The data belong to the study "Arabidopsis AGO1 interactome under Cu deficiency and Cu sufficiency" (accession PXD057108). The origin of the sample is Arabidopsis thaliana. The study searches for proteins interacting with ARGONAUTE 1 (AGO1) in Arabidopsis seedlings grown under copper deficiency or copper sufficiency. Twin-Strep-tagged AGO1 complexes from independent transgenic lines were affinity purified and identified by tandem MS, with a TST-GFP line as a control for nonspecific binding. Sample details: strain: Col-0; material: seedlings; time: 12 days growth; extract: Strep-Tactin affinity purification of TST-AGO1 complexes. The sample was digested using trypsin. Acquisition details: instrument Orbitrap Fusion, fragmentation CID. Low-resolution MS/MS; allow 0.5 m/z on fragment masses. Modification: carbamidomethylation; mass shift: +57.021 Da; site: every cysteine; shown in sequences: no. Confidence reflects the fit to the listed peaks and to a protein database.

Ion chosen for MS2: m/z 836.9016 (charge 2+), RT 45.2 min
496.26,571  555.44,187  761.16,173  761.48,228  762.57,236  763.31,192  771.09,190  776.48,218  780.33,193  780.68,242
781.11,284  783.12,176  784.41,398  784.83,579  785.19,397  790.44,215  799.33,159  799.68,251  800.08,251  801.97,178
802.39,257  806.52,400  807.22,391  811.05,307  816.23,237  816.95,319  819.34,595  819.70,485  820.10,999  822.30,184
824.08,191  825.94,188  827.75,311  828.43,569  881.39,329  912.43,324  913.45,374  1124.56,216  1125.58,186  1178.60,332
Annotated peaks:
* 496.26 = y4
* 912.43 = y8
* 1124.56 = y10
* 761.48 = b7
* 827.75 = parent-H2O++
* 1125.58 = y10 iso1
Peptide: SSFARPDSLTDSFSR
Estimated confidence: uncertain
Measured neutral mass: 1671.789 Da